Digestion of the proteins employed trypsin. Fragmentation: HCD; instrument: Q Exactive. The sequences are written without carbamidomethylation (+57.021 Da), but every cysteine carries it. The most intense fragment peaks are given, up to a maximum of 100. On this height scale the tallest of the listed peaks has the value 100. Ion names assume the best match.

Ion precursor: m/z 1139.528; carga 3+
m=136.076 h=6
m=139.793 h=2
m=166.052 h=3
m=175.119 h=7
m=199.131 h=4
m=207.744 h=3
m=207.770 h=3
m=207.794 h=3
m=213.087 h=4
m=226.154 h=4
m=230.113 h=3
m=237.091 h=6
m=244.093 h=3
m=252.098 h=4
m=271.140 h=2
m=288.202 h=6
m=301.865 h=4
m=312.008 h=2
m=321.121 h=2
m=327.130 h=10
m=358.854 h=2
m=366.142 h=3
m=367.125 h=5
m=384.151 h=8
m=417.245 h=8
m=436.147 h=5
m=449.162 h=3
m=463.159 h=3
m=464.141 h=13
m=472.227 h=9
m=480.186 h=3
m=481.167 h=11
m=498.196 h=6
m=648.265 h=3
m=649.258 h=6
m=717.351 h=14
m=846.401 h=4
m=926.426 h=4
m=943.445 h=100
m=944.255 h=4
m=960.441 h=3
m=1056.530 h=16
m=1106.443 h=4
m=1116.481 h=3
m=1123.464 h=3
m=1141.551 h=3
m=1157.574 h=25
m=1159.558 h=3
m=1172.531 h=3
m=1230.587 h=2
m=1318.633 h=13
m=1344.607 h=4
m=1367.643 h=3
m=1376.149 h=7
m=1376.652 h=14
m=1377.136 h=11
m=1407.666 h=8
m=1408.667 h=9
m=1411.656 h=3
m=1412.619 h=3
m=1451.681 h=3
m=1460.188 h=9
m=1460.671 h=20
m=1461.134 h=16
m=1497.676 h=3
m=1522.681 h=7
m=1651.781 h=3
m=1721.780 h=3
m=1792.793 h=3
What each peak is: 175.119 [y1], 288.202 [y2], 417.245 [y3], 717.351 [y6], 846.401 [y7], 943.445 [y8], 472.227 [y8^2+], 1056.530 [y9], 1157.574 [y10], 1407.666 [y12], 1522.681 [y13], 1721.780 [y15], 1318.633 [y23^2+], 1376.149 [y24^2+], 1411.656 [y25^2+], 1460.188 [y26^2+], 1651.781 [y30^2+], 384.151 [b4], 498.196 [b5], 1123.464 [b11], 926.426 [y8-NH3], 1367.643 [y24-NH3^2+], 1451.681 [y26-NH3^2+], 252.098 [b3-NH3], 366.142 [b4-H2O], 367.125 [b4-NH3], 480.186 [b5-H2O], 481.167 [b5-NH3], 648.265 [b7-H2O], 649.258 [b7-NH3], 1106.443 [b11-NH3], 213.087 [PD internal], 244.093 [QD internal], 271.140 [QAA internal], 327.130 [PDN internal], 136.076 [immonium Y], 1376.652 [y24^2+ isotope], 1408.667 [y12 isotope]
Peptide call: NGPDNPAN(+0.98)GERPLYQAAQDSYTLPEGQDELR (99%)
Share of listed intensity explained: 71%
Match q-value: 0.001
Precursor neutral mass: 3415.562 Da